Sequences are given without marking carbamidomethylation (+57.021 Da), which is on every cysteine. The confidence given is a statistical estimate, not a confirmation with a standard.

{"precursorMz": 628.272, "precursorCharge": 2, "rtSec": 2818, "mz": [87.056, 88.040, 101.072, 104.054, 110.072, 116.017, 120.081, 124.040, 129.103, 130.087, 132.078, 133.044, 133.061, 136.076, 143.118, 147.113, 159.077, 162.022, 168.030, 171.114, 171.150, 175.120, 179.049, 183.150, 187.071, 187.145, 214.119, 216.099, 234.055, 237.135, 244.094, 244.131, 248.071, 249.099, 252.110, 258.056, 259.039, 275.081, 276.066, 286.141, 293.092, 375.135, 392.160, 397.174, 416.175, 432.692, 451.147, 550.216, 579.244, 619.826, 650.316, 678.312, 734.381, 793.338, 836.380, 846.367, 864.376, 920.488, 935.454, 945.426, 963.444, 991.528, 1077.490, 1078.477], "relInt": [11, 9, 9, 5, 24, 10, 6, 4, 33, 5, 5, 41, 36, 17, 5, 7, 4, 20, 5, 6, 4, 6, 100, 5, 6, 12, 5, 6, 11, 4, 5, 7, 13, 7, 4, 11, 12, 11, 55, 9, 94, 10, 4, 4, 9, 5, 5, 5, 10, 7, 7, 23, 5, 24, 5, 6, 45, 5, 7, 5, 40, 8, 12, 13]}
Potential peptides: {"KDGDYVDAVNC": "99%"}
Modifications: only the fixed ones | Intensity explained: 66% | Cleavages seen: 8 of 10 | Protein match: Chitin-binding type-2 domain-containing protein (NEMVEDRAFT_v1g180912, A7RQV4) | Location: 458-468 | Organism: Nematostella vectensis | Neutral mass: 1254.529 Da | Stretches of unproven order: K1-D2, G3-D4
Assignments:
- immonium N, 87.056
- immonium D, 88.040
- immonium C(cam), 133.044
- immonium Y, 136.076
- internal AV-CO, 143.118
- internal DA-CO, 159.077
- internal AV, 171.114
- y1, 179.049
- internal DA, 187.071
- internal VN, 214.119
- b2, 244.131
- y2-H2O, 275.081
- y2-NH3, 276.066
- internal VDA, 286.141
- y2, 293.092
- y3-NH3, 375.135
- y3, 392.160
- b7^2, 397.174
- b4, 416.175
- b8^2, 432.692
- internal DGDY, 451.147
- b5, 579.244
- a6, 650.316
- b6, 678.312
- b7, 793.338
- a8, 836.380
- b8-H2O, 846.367
- b8, 864.376
- a9, 935.454
- b9-H2O, 945.426
- b9, 963.444
- b10, 1077.490

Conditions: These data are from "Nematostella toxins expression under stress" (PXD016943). Organism(s): Nematostella vectensis. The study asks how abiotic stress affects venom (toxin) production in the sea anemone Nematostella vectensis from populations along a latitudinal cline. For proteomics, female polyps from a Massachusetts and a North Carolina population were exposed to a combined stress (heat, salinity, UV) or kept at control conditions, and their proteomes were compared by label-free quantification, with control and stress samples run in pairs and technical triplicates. Three female polyps per tube frozen in liquid nitrogen, lysed in 8 M urea/400 mM ammonium bicarbonate, centrifuged, BCA assay; 10 µg protein analysed by LC-MS/MS on Q Exactive Plus, label-free quantification, technical triplicates. Recorded for this sample: material: whole polyps (3 females pooled); strain: North Carolina population; treatment: control (20 °C, normal conditions). The protein sample was treated with trypsin for digestion. Fragmented using HCD.